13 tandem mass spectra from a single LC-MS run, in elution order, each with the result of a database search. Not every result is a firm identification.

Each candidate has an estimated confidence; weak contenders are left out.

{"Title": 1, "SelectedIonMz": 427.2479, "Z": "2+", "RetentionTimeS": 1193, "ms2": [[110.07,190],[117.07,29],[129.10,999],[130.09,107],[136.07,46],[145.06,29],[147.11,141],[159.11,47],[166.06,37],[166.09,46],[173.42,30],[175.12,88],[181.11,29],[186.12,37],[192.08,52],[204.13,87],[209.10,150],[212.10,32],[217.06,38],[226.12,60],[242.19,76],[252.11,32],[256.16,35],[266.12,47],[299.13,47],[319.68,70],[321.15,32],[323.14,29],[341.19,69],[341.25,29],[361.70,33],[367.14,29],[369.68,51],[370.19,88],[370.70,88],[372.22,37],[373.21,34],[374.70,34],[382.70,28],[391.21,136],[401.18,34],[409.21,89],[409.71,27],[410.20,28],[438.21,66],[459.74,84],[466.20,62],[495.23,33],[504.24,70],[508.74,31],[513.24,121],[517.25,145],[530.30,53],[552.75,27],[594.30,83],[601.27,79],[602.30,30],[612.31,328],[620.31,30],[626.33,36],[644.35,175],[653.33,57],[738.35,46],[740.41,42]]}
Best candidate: LKVGDGHK
ID confidence: 75%
Fragment annotation: 147.11 y(1) +K; 341.19 y(3) +GH; 513.24 y(5) +GD; 612.31 y(6) +V; 740.41 y(7) +K; 370.70 y(7) 2+; 242.19 b(2) +LK; 341.25 b(3) +V; 129.10 y(1)-H2O; 130.09 y(1)-NH3; 438.21 y(4)-H2O; 495.23 y(5)-H2O; 594.30 y(6)-H2O; 361.70 y(7)-H2O 2+; 367.14 GDGH internal; 110.07 imm H

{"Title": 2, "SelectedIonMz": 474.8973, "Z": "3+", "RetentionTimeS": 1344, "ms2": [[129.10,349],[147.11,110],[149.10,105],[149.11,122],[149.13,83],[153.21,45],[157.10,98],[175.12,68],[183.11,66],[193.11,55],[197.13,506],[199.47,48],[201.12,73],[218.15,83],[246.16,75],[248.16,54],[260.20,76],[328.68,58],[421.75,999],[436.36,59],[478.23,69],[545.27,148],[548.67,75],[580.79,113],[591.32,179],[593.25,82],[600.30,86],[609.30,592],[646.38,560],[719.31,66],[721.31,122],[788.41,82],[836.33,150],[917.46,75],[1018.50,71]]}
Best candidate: none found

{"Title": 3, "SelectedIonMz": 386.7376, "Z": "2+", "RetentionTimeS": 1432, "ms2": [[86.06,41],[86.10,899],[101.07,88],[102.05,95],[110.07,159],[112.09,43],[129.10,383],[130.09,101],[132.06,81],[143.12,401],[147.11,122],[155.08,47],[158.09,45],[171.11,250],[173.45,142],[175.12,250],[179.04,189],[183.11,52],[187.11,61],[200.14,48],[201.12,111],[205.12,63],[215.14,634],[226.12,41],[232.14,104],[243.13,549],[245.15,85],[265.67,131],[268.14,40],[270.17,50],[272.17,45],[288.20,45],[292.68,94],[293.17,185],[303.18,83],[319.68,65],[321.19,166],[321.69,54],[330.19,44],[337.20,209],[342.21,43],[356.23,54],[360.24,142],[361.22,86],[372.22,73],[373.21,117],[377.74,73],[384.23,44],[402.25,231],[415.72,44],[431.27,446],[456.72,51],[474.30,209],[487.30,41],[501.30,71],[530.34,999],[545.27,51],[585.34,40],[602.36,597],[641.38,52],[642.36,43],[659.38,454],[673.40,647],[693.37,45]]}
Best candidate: IEVAGRK
ID confidence: 80%
Fragment annotation: 147.11 y(1) +K; 360.24 y(3) +GR; 431.27 y(4) +A; 530.34 y(5) +V; 265.67 y(5) 2+; 659.38 y(6) +E; 330.19 y(6) 2+; 243.13 b(2) +IE; 342.21 b(3) +V; 129.10 y(1)-H2O; 130.09 y(1)-NH3; 641.38 y(6)-H2O; 642.36 y(6)-NH3; 321.19 y(6)-H2O 2+; 321.69 y(6)-NH3 2+; 215.14 a(2); 143.12 VA-CO internal; 171.11 VA internal; 384.23 VAGR internal; 86.10 imm L/I; 102.05 imm E; 112.09 imm R-NH3

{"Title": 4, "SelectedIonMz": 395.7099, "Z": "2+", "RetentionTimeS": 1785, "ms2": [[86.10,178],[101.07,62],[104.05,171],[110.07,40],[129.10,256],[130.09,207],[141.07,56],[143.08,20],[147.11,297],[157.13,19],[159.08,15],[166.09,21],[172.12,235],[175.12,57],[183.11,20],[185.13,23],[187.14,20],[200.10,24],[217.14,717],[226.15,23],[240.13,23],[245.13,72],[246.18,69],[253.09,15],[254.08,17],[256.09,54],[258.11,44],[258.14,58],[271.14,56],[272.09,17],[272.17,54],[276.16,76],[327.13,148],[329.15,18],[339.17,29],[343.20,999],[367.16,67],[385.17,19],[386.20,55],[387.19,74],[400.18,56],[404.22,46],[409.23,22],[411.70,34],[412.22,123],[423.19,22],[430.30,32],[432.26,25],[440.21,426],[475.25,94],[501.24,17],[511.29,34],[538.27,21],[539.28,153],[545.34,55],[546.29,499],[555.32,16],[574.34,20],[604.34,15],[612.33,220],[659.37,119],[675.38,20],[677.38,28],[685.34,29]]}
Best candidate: MIAAQEK
ID confidence: 98%
PTMs: none; Chemical formula: C33H59N9O11S; Monoisotopic mass: 789.4055 Da; Cleavages seen: 6 of 6; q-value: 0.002
Fragment annotation: 147.11 y(1) +K; 276.16 y(2) +E; 404.22 y(3) +Q; 475.25 y(4) +A; 546.29 y(5) +A; 659.37 y(6) +I; 245.13 b(2) +MI; 129.10 y(1)-H2O; 130.09 y(1)-NH3; 258.14 y(2)-H2O; 386.20 y(3)-H2O; 217.14 a(2); 143.08 AA internal; 157.13 IA-CO internal; 185.13 IA internal; 200.10 AQ internal; 258.11 QE internal; 271.14 AAQ internal; 329.15 AQE internal; 400.18 AAQE internal; 86.10 imm L/I; 101.07 imm Q; 104.05 imm M

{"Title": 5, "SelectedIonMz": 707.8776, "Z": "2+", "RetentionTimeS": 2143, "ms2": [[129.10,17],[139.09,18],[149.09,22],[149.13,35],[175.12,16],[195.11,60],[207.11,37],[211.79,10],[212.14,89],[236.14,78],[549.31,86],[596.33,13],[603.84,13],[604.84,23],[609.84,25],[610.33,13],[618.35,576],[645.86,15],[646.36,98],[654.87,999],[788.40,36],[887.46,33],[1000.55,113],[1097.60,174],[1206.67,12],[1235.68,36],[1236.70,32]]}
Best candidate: (ac)-M(ox)KPLVNNNSAIR
ID confidence: 90%
PTMs: acetylation on the N-terminus and oxidation on M1; Chemical formula: C59H103N19O19S; Monoisotopic mass: 1413.7398 Da; Cleavages seen: 5 of 11; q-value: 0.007
Fragment annotation: 175.12 y(1) +R; 788.40 y(7); 887.46 y(8) +V; 1000.55 y(9) +L; 1097.60 y(10) +P; 549.31 y(10) 2+; 604.84 y(11)-NH3 2+; 610.33 b(5)-NH3

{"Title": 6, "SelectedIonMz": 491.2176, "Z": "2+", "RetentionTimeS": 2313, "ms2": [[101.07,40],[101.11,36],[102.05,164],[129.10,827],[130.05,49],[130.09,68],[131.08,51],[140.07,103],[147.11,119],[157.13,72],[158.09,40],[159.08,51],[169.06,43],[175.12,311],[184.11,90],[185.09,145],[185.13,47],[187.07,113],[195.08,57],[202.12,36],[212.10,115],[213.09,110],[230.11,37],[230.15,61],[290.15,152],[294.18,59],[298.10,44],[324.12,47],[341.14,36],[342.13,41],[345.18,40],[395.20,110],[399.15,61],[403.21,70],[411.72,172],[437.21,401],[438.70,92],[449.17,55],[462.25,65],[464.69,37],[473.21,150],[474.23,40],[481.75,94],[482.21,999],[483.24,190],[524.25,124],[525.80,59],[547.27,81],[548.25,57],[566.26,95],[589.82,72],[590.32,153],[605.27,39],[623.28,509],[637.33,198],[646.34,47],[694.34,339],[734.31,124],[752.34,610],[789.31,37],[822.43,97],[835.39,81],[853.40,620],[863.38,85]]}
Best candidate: QTEGEFDR
ID confidence: 98%
PTMs: none; Chemical formula: C40H60N12O17; Monoisotopic mass: 980.4199 Da; Cleavages seen: 6 of 7; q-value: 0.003; Protein: Fructose-bisphosphate aldolase class 1 (fda, A0AA41K4F5); Organism: Enterocloster citroniae
Fragment annotation: 175.12 y(1) +R; 290.15 y(2) +D; 437.21 y(3) +F; 566.26 y(4) +E; 623.28 y(5) +G; 230.11 b(2) +QT; 158.09 y(1)-NH3; 548.25 y(4)-H2O; 605.27 y(5)-H2O; 734.31 y(6)-H2O; 212.10 b(2)-H2O; 213.09 b(2)-NH3; 341.14 b(3)-H2O; 342.13 b(3)-NH3; 399.15 b(4)-NH3; 789.31 b(7)-H2O; 101.07 a(1); 202.12 a(2); 482.21 parent-H2O 2+; 449.17 GEFD internal; 102.05 imm E
Likely interfering peptide: KTDLEGYR, charge 2, m/z 491.25; its peaks: 230.15 b(2); 345.18 b(3); 395.20 y(3); 524.25 y(4); 637.33 y(5); 853.40 y(7)

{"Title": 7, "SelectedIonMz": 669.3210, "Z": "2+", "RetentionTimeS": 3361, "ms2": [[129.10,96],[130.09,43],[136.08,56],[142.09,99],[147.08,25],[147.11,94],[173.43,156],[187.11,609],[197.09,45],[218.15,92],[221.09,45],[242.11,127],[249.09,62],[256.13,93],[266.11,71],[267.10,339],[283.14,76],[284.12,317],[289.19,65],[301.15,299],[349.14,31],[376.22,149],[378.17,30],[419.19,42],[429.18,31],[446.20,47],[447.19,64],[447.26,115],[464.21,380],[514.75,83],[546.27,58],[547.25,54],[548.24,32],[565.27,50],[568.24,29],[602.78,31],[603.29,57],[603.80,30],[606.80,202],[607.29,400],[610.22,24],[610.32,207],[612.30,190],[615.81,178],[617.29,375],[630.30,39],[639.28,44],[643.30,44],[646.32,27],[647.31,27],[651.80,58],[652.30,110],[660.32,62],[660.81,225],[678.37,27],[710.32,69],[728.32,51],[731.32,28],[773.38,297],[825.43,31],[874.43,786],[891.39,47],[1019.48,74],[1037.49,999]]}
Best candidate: unknown

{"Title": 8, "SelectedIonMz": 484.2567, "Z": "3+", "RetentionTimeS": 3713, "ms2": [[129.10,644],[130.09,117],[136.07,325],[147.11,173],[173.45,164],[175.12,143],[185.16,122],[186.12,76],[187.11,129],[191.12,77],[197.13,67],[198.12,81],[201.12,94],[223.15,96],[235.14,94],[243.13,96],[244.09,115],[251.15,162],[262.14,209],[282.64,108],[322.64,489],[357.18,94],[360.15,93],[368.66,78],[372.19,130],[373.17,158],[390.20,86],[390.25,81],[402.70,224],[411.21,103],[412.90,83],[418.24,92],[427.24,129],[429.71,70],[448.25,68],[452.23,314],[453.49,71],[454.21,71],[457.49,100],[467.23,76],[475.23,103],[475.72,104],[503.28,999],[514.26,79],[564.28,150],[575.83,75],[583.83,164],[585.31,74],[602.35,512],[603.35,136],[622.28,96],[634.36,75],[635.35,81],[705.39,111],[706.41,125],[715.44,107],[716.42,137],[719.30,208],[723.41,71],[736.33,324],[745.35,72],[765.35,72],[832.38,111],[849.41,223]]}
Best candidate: SGKEYGNLVLQDK
ID confidence: 99%
PTMs: none; Chemical formula: C63H103N17O22; Monoisotopic mass: 1449.7464 Da; Cleavages seen: 7 of 12; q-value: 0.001; Protein: 3'-5' exoribonuclease (ABID13_004091, A0A3E2VRI4); Organism: Enterocloster citroniae
Fragment annotation: 147.11 y(1) +K; 262.14 y(2) +D; 390.20 y(3) +Q; 503.28 y(4) +L; 602.35 y(5) +V; 715.44 y(6) +L; 622.28 b(6); 736.33 b(7) +N; 368.66 b(7) 2+; 849.41 b(8) +L; 129.10 y(1)-H2O; 130.09 y(1)-NH3; 372.19 y(3)-H2O; 373.17 y(3)-NH3; 719.30 b(7)-NH3; 360.15 b(7)-NH3 2+; 832.38 b(8)-NH3; 357.18 LQD internal; 136.07 imm Y

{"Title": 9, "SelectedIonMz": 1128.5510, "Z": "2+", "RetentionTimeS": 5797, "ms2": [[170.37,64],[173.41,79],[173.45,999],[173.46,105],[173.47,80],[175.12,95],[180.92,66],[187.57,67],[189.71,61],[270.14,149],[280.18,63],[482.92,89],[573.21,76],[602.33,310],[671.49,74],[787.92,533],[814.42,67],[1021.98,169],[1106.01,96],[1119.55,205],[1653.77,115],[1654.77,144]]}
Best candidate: unidentified

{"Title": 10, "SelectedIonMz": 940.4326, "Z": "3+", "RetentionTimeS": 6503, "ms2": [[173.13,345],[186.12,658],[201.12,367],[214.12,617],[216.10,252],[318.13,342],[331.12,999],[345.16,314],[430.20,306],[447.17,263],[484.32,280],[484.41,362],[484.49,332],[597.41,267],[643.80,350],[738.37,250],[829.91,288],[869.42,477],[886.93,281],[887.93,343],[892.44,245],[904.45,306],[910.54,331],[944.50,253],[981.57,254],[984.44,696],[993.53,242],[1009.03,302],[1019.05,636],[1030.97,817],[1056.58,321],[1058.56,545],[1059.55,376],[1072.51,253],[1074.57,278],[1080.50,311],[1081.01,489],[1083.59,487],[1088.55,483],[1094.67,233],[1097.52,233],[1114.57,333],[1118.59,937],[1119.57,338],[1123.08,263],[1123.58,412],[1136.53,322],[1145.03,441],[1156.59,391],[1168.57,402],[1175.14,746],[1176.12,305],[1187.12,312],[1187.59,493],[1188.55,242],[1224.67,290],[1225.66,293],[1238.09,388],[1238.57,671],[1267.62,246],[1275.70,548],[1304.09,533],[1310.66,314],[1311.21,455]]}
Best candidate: NVMWEVSNSDGTDDIYYQDLAQKK
ID confidence: 90%
PTMs: none; Chemical formula: C122H183N31O44S; Monoisotopic mass: 2818.2756 Da; Cleavages seen: 8 of 23; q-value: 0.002; Protein: Zinc-ribbon domain-containing protein (CLOSTASPAR_02760, C0D0H4); Organism: [Clostridium] asparagiforme
Fragment annotation: 993.53 y(8); 1156.59 y(9) +Y; 886.93 y(15) 2+; 1030.97 y(18) 2+ +SNS; 1080.50 y(19) 2+ +V; 1145.03 y(20) 2+ +E; 1238.09 y(21) 2+ +W; 214.12 b(2) +NV; 345.16 b(3) +M; 1136.53 y(20)-NH3 2+; 186.12 a(2); 1081.01 y(19) 2+ isotope

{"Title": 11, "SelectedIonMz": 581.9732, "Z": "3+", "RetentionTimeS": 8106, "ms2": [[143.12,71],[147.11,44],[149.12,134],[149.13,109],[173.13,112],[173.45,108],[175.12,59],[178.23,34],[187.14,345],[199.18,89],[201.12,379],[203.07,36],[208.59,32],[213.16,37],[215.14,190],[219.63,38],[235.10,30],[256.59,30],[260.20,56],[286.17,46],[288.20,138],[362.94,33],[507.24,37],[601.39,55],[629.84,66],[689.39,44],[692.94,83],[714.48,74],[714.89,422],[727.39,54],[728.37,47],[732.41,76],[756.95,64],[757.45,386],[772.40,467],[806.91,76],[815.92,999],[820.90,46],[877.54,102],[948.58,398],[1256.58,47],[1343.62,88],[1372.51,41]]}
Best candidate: ISDGLFRDIFYEIR
ID confidence: 98%
PTMs: none; Chemical formula: C81H122N20O23; Monoisotopic mass: 1742.8992 Da; Cleavages seen: 6 of 13; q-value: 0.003; Protein: Isocitrate/homoisocitrate dehydrogenase (CLOSTASPAR_05751, C0D902); Organism: [Clostridium] asparagiforme
Fragment annotation: 175.12 y(1) +R; 288.20 y(2) +I; 629.84 y(9) 2+; 714.89 y(11) 2+ +GL; 772.40 y(12) 2+ +D; 815.92 y(13) 2+ +S; 201.12 b(2) +IS; 806.91 y(13)-H2O 2+; 173.13 a(2); 203.07 SD internal

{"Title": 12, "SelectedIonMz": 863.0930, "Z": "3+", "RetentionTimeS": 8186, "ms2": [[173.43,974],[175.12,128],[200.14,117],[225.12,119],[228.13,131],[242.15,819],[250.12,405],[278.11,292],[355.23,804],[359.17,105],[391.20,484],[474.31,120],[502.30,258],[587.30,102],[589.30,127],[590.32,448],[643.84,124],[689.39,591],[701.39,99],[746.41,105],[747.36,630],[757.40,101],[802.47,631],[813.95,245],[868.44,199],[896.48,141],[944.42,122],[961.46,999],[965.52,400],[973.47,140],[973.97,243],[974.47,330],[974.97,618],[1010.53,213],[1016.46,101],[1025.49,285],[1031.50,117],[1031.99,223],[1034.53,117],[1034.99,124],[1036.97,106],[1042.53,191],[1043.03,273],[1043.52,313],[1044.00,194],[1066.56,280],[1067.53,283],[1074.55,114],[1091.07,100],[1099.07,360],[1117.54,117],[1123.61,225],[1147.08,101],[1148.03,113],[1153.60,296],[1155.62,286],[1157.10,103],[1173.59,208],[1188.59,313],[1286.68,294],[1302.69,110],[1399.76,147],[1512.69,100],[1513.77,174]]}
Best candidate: IQIFPFNSQDDESTYLVNDTIK
ID confidence: 99%
PTMs: none; Chemical formula: C116H175N27O40; Monoisotopic mass: 2586.2490 Da; Cleavages seen: 11 of 21; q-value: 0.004; Protein: Uncharacterized protein (CLOSTASPAR_05560, C0D8G2); Organism: [Clostridium] asparagiforme
Fragment annotation: 590.32 y(5); 689.39 y(6) +V; 802.47 y(7) +L; 965.52 y(8) +Y; 1066.56 y(9) +T; 1153.60 y(10) +S; 1512.69 y(13) +DDE; 242.15 b(2) +IQ; 355.23 b(3) +I; 502.30 b(4) +F; 746.41 b(6) +PF; 225.12 b(2)-NH3; 474.31 a(4); 359.17 PFN internal

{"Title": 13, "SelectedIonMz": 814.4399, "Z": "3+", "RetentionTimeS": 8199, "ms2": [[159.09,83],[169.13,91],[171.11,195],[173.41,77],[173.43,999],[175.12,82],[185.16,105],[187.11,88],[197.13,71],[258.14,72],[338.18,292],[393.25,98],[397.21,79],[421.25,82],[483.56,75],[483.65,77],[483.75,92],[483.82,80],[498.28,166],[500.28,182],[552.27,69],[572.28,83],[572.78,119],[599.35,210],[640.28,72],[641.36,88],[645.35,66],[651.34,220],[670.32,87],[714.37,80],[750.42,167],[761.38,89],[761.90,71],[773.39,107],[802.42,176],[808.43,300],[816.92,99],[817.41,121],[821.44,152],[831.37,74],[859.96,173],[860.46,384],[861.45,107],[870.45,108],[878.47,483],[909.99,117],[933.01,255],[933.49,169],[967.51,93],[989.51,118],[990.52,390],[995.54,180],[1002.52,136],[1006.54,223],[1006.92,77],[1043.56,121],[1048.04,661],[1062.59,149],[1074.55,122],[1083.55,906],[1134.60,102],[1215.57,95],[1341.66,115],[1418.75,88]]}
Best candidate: QPIVDEIKGVLDGAQGAVVVDYR
ID confidence: 90%
PTMs: none; Chemical formula: C108H177N29O35; Monoisotopic mass: 2440.2962 Da; Cleavages seen: 10 of 22; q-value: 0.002; Protein: Large ribosomal subunit protein uL10 (rplJ, C0DBQ7); Organism: [Clostridium] asparagiforme
Fragment annotation: 175.12 y(1) +R; 338.18 y(2) +Y; 552.27 y(4) +VD; 651.34 y(5) +V; 750.42 y(6) +V; 821.44 y(7) +A; 878.47 y(8) +G; 1006.54 y(9) +Q; 1134.60 y(11) +GA; 1002.52 y(19) 2+; 860.46 y(8)-H2O; 861.45 y(8)-NH3; 989.51 y(9)-NH3; 421.25 b(4)-NH3; 1062.59 b(10)-NH3; 645.35 b(12)-H2O 2+; 1418.75 b(14)-NH3; 802.42 b(16)-NH3 2+; 1043.56 b(21)-H2O 2+; 808.43 parent-H2O 3+

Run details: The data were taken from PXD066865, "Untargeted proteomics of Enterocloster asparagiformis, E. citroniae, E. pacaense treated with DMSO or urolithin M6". Study of urolithin metabolism by gut Enterocloster species. Cultures of E. asparagiformis, E. citroniae and E. pacaense were treated with urolithin M6 or DMSO vehicle, and untargeted proteomics was used to find proteins induced by the urolithin, leading to a 10-hydroxy urolithin dehydroxylase operon (uxd). Sample conditions: material: cell lysate; treatment: vehicle (DMSO); time: 4 h. Digestion enzyme: trypsin. The spectra were recorded on Orbitrap Fusion.